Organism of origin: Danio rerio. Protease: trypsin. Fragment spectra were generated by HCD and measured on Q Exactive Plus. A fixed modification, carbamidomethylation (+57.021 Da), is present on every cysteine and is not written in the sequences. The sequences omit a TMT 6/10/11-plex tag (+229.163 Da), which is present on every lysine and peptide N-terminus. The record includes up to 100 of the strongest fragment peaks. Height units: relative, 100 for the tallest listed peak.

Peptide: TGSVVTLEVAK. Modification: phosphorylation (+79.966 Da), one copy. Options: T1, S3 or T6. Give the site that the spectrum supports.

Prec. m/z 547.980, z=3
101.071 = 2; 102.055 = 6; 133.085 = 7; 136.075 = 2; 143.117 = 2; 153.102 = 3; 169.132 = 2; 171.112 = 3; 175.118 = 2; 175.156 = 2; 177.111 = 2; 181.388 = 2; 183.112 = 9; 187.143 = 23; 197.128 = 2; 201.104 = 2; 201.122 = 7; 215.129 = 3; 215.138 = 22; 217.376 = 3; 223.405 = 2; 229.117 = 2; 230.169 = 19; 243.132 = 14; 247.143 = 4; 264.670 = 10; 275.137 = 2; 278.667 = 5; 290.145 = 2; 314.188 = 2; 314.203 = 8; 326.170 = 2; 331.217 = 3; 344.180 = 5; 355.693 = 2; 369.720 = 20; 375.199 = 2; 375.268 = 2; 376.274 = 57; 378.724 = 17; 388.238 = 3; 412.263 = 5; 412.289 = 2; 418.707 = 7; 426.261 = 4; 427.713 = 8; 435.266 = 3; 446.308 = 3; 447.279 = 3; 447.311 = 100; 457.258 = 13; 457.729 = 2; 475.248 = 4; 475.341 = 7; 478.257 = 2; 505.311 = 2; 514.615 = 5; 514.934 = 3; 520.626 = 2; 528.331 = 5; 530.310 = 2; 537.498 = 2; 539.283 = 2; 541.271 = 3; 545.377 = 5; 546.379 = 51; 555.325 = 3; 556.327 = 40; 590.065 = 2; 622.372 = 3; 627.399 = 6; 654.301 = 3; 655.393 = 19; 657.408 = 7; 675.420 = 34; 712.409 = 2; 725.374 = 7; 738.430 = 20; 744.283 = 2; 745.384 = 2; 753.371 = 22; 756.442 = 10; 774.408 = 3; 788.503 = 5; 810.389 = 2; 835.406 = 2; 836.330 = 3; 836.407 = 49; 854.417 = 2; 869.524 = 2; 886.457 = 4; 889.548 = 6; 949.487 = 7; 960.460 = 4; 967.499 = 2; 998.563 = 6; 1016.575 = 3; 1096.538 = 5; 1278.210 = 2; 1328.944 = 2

b1 at 331.217 and b2 at 388.238 can be matched with the modification on S3, but not with it on T1. The modification must be on S3, not on T6, to fit b4 at 654.301, b5 at 753.371 and y6 at 889.548. The site of modification is S3; the peptide is TGS[Phospho]VVTLEVAK.

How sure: very high, 99%
Peaks accounted for:
- imm. E, 102.055
- int VA-CO, 143.117
- int VA, 171.112
- int VT-H2O, 183.112
- int TL-CO, 187.143
- int TL-H2O, 197.128
- int VT, 201.122
- int TL, 215.138
- int EV, 229.117
- cleaved tag, 230.169
- int LE, 243.132
- int VTL, 314.203
- int TLE-H2O, 326.170
- b1, 331.217
- int TLE, 344.180
- y1, 376.274
- b2, 388.238
- y2, 447.311
- b3-H3PO4, 457.258
- y3, 546.379
- b4-H3PO4, 556.327
- b4, 654.301
- b5-H3PO4, 655.393
- y4-H2O, 657.408
- y4, 675.420
- a5, 725.374
- b5, 753.371
- b6-H3PO4, 756.442
- y5, 788.503
- b6-H2O, 836.407
- b6, 854.417
- b7-H3PO4, 869.524
- y6, 889.548
- b7-H2O, 949.487
- b7, 967.499
- b8-H3PO4, 998.563
- b8, 1096.538